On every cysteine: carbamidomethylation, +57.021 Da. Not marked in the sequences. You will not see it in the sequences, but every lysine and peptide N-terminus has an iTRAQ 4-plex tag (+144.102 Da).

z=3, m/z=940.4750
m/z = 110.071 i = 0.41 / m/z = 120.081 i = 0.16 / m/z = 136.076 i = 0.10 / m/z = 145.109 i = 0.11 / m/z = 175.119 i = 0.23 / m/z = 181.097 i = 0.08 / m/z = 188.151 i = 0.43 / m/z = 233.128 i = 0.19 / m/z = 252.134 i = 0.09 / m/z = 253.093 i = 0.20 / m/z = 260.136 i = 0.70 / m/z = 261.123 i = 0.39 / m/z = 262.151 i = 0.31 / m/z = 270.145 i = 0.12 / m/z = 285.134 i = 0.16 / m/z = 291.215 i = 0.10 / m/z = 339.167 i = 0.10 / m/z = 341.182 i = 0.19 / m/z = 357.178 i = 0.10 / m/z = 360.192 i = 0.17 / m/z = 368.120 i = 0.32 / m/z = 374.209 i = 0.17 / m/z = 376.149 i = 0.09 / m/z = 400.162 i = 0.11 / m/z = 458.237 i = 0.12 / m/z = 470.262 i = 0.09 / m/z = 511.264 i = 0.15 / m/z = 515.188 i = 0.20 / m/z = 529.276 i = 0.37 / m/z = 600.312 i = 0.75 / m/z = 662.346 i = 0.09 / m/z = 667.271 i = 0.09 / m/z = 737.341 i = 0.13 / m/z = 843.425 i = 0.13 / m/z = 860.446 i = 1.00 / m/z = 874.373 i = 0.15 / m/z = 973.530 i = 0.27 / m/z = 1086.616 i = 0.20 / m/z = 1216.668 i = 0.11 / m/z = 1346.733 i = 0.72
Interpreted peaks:
110.071 imm(H)
120.081 imm(F)
136.076 imm(Y)
145.109 intact tag
175.119 y1
233.128 int PY-CO
252.134 int PTA-H2O
253.093 int HD
260.136 b1
261.123 int PY
262.151 y2
270.145 int PTA
285.134 int FH
341.182 int PTAA
357.178 int PTSA
360.192 int PYV
368.120 int HDD
374.209 int PYL
376.149 int DPY
400.162 int FHD
458.237 b3
470.262 int PTSAL
511.264 b4-H2O
515.188 int FHDD
529.276 b4
600.312 b5
662.346 y6
737.341 b12^2
843.425 y8-NH3
860.446 y8
973.530 y9
1086.616 y10
1346.733 y12
Putative peptide: DPTAAPYVFHDDPYLIPTSALESR
Estimated confidence: very likely, 90%
Modified residues: only the fixed ones; Chemical formula: C126[13C]3H191N30[15N]O40; Calculated monoisotopic mass: 2818.3936 Da; Precursor mass error: +3.4 ppm; Backbone bonds with an ion: 11 of 23; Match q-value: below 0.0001; Source protein: Small ribosomal subunit protein mS39 (Ptcd3, Q14C51); Protein positions: 82-105; Observed mass: 2818.403 Da

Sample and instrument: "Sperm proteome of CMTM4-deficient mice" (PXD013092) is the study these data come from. Biological source: Mus musculus. Recorded for this sample: material: sperm; itraq mix: Cmtm4 knockout and wild type. Enzymatic digestion was performed using trypsin. The instrument was Q Exactive.